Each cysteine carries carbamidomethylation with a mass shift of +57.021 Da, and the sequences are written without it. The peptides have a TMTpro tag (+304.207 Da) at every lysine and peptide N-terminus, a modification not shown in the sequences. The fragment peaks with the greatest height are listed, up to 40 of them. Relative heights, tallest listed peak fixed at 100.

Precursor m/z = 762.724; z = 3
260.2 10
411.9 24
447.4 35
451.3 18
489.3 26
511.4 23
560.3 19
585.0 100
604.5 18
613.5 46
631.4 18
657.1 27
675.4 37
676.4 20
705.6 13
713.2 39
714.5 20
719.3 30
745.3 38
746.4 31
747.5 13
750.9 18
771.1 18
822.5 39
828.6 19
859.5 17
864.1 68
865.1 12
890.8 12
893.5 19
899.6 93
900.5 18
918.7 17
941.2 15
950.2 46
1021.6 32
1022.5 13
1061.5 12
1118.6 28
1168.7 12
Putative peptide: EVAAFAQFGSDLDAATQQL (confident, 99%)
Modified residues: only the fixed ones
Formula: C95[13C]7H157N23[15N]2O34
Theoretical neutral mass: 2285.1500 Da
Intensity explained: 82%
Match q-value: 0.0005
Species: Homo sapiens
Precursor neutral mass: 2285.150 Da
Stretches of unproven order: E1-A4, Q18-L19
Ions assigned:
260.2: y2
489.3: y4
560.3: y5
631.4: y6
746.4: y7
859.5: y8
1061.5: y10
1118.6: y11
675.4: b4
822.5: b5
411.9: b5++
893.5: b6
447.4: b6++
1021.6: b7
511.4: b7++
1168.7: b8
585.0: b8++
613.5: b9++
657.1: b10++
714.5: b11++
771.1: b12++
828.6: b13++
864.1: b14++
899.6: b15++
950.2: b16++
705.6: b11-H2O++
941.2: b16-H2O++
604.5: b3 or b9-H2O++
676.4: b4 13C
747.5: y7 13C
1022.5: b7 13C

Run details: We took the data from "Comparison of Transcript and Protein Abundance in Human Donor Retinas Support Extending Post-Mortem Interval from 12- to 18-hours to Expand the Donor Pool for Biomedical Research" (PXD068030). Sample source (organism): Homo sapiens. The study tested whether extending the post-mortem interval from 12 to 18 hours changes transcript and protein abundance in human donor retinas. Paired eyes from 7 donors were used: the right eye retina was preserved at 12 hours and the left eye at 18 hours. Proteins were measured by TMTpro 16-plex quantitative proteomics, with all samples in one multiplex split into high-pH fractions. Experimental condition: material: retina (macular punch inferior to fovea); mixed in multiplex: post-mortem interval 12 h and 18 h, 7 donors; fraction: high pH fraction 22% acetonitrile. Enzymatic digestion was performed using trypsin. These are CID spectra acquired on Orbitrap Eclipse. Fragment masses are of low resolution, good to about 0.5 m/z.